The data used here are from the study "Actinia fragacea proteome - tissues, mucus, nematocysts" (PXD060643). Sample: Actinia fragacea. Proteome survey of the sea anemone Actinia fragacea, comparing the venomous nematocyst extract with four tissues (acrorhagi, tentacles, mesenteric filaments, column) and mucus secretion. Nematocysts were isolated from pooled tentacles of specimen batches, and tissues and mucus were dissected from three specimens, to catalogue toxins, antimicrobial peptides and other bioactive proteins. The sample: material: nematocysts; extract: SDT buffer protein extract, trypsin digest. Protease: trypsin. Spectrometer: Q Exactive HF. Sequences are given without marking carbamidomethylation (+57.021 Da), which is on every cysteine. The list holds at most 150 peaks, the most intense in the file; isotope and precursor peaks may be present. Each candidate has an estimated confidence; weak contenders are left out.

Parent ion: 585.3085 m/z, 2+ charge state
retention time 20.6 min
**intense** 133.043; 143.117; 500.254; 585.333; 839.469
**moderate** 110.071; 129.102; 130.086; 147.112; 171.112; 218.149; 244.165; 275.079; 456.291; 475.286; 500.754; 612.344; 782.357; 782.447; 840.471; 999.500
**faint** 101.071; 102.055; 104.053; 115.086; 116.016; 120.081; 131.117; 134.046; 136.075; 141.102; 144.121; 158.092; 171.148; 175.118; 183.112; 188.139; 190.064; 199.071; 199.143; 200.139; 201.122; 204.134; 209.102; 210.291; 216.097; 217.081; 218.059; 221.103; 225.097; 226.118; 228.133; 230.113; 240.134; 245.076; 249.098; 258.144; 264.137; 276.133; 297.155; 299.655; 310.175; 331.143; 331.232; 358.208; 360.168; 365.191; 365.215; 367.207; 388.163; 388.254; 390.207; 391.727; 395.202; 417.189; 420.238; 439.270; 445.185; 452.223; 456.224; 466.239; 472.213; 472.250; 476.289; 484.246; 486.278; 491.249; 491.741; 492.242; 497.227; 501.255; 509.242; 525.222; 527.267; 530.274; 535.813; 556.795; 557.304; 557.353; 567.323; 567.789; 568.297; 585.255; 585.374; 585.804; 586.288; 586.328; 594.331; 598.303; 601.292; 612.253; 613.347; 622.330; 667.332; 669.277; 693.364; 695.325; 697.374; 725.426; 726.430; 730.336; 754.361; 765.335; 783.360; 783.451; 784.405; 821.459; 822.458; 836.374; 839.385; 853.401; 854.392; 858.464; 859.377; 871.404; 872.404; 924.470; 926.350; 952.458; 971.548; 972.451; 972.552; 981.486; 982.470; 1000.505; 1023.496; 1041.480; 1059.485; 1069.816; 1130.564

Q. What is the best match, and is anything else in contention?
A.
1. GLCGGIHSGLAK 99%

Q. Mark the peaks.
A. 143.117 a2 | 133.043 immonium C(cam) | 839.469 y9 | 500.254 y10++ | 999.500 y10 | 129.102 y1-H2O | 612.344 y6 | 147.112 y1 | 475.286 y5 | 110.071 immonium H | 171.112 b2 | 500.754 y10++ isotope | 130.086 y1-NH3 | 782.447 y8 | 218.149 y2 | 275.079 int(CGG) | 840.471 y9 isotope | 782.357 b8 | 491.741 y10-NH3++ | 1000.505 y10 isotope | 388.254 y4 | 491.249 y10-H2O++ | 613.347 y6 isotope | 331.143 b3 | 594.331 y6-H2O | 492.242 y10-NH3++ isotope | 218.059 int(CG) | 360.168 a4 | 754.361 a8 | 240.134 int(SGL-H2O) | 200.139 y2-H2O | 395.202 int(GIHS) | 420.238 y9++ | 725.426 y7 | 228.133 int(GGI) | 982.470 y10-NH3 | 695.325 b7 | 981.486 y10-H2O | 952.458 b10 | 783.360 b8 isotope | 1023.496 b11 | 445.185 b5 | 391.727 y8++ | 821.459 y9-H2O | 783.451 y8 isotope | 476.289 y5 isotope | 365.191 int(GGIH) | 388.163 b4 | 501.255 y10++ 2nd isotope | 258.144 int(SGL) | 417.189 a5 | 924.470 a10 | 839.385 b9 | 144.121 a2 isotope | 225.097 int(HS) | 556.795 y11++ | 201.122 y2-NH3 | 331.232 y3 | 822.458 y9-H2O isotope | 134.046 immonium C(cam) isotope | 190.064 int(CG-CO) | 667.332 a7 | 726.430 y7 isotope

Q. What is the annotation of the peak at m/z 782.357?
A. That's b8 at m/z 782.357, in other words the first 8 residues (GLCGGIHS), charge 1+.

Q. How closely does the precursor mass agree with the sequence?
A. Calculation gives m/z 585.3084, hence an error of +0.1 ppm.